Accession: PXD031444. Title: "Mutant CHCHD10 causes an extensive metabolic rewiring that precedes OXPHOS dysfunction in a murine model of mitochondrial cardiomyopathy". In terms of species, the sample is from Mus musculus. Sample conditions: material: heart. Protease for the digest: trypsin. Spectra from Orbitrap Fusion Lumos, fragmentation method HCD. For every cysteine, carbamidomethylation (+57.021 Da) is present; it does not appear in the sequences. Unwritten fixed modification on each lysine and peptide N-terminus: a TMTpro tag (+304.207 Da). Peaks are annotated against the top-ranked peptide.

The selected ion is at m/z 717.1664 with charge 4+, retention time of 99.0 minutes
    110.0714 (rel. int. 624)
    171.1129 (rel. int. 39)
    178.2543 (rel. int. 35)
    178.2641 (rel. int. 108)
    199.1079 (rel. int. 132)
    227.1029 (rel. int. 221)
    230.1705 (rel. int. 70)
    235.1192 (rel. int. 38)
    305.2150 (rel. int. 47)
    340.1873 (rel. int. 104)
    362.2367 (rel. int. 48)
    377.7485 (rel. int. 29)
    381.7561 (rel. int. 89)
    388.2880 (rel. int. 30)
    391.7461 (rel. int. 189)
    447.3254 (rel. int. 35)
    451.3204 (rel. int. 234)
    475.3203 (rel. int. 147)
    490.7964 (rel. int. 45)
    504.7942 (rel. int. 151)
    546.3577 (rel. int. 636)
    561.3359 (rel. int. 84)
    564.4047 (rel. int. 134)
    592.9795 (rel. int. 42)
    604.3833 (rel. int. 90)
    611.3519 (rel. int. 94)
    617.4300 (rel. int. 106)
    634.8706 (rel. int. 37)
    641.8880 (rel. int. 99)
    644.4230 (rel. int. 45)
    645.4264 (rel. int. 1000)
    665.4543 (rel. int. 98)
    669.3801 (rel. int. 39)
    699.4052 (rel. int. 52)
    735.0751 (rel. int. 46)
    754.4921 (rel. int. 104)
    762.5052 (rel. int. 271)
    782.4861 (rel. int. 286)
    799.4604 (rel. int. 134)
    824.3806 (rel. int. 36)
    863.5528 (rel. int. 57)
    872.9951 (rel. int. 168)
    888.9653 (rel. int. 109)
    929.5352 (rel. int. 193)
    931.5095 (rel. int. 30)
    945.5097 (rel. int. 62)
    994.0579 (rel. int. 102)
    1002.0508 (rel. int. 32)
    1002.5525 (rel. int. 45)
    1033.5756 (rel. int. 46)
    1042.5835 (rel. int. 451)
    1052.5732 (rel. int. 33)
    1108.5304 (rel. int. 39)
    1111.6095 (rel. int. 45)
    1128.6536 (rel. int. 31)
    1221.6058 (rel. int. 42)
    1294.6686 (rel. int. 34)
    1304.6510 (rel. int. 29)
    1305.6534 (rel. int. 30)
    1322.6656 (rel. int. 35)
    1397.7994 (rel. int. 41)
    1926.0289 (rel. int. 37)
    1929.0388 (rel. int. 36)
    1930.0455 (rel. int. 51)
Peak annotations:
ion	m/z
y1 +K	451.32
y2 +L	564.40
y3 +T	665.45
y4 +P	762.51
y4++	381.76
y5 +T	863.55
y10	1397.80
y10++	699.41
y12++ +SI	799.46
y13++ +F	873.00
y14++ +L	929.54
y15++ +E	994.06
y16++ +P	1042.58
b1 +G	362.24
b2 +I	475.32
b3 +A	546.36
b4 +V	645.43
b5 +H	782.49
b5++	391.75
b7++ +PE	504.79
b8++ +L	561.34
b9++ +F	634.87
b14++	888.97
b15++ +L	945.51
b16++ +L	1002.05
b17++ +T	1052.57
y16-H2O++	1033.58
b10-H2O++	669.38
a2	447.33
a4	617.43
a5	754.49
internal AV	171.11
internal TP	199.11
internal PE	227.10
internal HP	235.12
internal PEL	340.19
immonium H	110.07
tag ion	305.22
b16++ iso1	1002.55
Top candidate: GIAVHPELFSIDNGLLTPTLK + a sodium ion in place of a proton (+21.982 Da) (site open) - 90%
Species: Mus musculus; Measured neutral mass: 2864.636 Da